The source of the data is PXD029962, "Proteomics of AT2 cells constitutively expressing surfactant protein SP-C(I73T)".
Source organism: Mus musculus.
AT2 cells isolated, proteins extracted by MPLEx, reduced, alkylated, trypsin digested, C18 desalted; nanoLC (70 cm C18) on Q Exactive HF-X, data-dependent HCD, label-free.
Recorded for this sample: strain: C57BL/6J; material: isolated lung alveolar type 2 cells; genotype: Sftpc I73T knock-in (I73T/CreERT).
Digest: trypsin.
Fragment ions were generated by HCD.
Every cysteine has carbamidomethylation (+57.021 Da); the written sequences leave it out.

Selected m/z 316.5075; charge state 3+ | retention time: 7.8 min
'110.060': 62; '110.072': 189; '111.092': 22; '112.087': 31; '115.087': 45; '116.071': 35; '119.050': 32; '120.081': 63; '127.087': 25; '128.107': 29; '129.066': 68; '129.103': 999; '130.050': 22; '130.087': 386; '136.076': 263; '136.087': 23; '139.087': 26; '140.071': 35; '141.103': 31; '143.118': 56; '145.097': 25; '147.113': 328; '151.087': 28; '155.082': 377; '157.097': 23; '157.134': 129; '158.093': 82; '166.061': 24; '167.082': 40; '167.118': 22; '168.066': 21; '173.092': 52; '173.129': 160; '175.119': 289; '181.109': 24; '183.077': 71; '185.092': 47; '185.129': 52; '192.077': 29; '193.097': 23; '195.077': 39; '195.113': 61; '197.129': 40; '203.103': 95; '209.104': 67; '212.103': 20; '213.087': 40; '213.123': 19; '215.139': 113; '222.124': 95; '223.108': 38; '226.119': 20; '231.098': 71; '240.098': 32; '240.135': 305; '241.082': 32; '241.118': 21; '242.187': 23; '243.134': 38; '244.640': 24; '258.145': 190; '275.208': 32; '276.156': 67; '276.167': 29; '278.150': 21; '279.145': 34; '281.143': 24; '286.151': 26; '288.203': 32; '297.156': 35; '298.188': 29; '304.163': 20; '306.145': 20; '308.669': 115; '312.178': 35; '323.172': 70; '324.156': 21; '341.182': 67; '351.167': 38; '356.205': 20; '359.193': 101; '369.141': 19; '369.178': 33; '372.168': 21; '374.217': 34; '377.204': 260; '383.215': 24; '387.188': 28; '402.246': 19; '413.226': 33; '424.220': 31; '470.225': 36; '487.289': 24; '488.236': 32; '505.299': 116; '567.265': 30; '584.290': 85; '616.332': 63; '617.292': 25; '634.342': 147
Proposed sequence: EALEKTEK 0.99
PTMs: none; Calculated mass: 946.4971 Da; Explained intensity: 40%; Bonds covered: 6 of 7; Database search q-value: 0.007; Protein: Alpha-actinin-4 (Actn4, P57780); Protein positions: 515-522; Observed mass: 946.501 Da
What each peak is: y1-H2O at 129.103; y1-NH3 at 130.087; y1 at 147.113; a2 at 173.092; b2-H2O at 183.077; y4-NH3++ at 244.640; y2-H2O at 258.145; y2 at 276.156; y5-H2O++ at 308.669; y3-H2O at 359.193; y6++ at 374.217; y3 at 377.204; y4-H2O at 487.289; int(EKTE) at 488.236; y4 at 505.299; y5-H2O at 616.332; y5 at 634.342